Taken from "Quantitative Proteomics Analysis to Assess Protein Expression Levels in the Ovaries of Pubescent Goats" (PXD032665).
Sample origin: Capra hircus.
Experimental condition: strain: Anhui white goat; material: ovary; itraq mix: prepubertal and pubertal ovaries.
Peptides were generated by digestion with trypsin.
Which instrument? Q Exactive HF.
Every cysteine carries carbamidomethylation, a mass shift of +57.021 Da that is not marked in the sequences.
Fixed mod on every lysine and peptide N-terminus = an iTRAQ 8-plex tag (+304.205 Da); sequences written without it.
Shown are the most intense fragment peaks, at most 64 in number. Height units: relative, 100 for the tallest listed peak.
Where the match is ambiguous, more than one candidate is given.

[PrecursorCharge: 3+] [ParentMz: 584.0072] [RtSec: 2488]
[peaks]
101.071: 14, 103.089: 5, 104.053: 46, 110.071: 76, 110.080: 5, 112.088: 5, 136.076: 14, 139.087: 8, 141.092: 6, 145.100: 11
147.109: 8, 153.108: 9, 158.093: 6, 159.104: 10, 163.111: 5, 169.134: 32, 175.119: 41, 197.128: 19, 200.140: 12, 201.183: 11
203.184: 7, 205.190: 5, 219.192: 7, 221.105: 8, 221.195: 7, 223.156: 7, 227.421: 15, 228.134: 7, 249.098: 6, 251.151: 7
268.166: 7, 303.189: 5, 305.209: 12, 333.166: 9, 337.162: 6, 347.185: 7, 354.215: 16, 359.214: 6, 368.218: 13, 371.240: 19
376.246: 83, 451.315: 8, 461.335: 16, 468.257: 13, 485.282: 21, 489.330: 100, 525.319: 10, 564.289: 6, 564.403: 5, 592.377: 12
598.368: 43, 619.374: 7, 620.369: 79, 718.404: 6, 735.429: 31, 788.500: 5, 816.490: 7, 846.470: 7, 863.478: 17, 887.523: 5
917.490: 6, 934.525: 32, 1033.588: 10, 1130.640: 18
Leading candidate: ALMPVAQHLNPVR (prob. 0.99)
Formula: C71[13C]7H132N23[15N]O19S; Error: -1.6 ppm; Bonds covered: 11 of 12; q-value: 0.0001; Neutral mass: 1749.000 Da; Order not shown by the fragments: P11-V12
Ions assigned: immonium Q 101.071, immonium M 104.053, immonium H 110.071, immonium R-NH3 112.088, y1-NH3 158.093, int(PV-CO) 169.134, y1 175.119, int(PV) 197.128, int(LN-CO) 200.140, int(HL-CO) 223.156, int(LN) 228.134, int(HL) 251.151, int(PVA) 268.166, int(AQH) 337.162, y3-NH3 354.215, y6++ 368.218, y3 371.240, b1 376.246, a2 461.335, y4-NH3 468.257, y4 485.282, b2 489.330, a3 592.377, y5 598.368, b3 620.369, y6-NH3 718.404, y6 735.429, a5 788.500, b5 816.490, y7-NH3 846.470, y7 863.478, b6 887.523, y8-NH3 917.490, y8 934.525, y9 1033.588, y10 1130.640